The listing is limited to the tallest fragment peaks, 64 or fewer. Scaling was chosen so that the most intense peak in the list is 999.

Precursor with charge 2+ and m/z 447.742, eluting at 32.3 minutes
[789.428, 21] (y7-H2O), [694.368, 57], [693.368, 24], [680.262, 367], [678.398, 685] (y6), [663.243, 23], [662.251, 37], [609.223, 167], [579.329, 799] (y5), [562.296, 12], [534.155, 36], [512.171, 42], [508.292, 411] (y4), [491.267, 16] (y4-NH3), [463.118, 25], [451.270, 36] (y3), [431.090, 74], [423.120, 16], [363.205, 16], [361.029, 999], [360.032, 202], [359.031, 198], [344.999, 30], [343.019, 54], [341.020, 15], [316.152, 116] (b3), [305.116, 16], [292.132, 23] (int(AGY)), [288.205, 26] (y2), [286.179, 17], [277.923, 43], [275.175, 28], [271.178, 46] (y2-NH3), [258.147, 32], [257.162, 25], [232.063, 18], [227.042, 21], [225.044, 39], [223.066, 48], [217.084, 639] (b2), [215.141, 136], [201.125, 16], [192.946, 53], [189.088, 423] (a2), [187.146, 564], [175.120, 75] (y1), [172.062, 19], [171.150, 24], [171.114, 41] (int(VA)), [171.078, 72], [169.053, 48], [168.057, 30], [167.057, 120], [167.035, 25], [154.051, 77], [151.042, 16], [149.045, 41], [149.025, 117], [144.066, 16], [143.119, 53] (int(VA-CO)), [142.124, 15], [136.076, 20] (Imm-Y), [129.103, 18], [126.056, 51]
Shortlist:
* SEVAGYIR (prob. 99%)
Modifications: none
Chemical formula: C39H63N11O13
Theoretical neutral mass: 893.4607 Da
Cleavages seen: 6 of 7
Order not fixed by the main ion series: S1-E2

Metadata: Species sampled: Homo sapiens. Dissociation method: HCD.